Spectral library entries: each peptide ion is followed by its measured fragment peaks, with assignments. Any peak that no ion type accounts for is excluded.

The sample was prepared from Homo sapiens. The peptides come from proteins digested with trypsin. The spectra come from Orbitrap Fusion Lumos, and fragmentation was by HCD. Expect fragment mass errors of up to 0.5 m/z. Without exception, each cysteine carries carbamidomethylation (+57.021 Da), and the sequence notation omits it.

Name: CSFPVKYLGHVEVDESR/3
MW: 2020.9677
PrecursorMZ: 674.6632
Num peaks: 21
157.02 41 y1-H2O
175.02 70 y1
220.04 40 a2
230.98 26 b2-NH3
248.00 100 b2
262.16 69 y2
367.14 30 a3
377.06 48 b3-H2O
391.23 45 y3
570.78 34 y10 2+
592.67 25 y15 3+
605.25 70 y5
606.10 34 y5 isotope
700.34 28 b12-H2O 2+
716.36 39 y12 2+
766.36 29 y13 2+
814.65 37 y14 2+
970.45 45 y8
1027.45 91 y9
1140.58 72 y10
1303.49 37 y11
How sure: 99%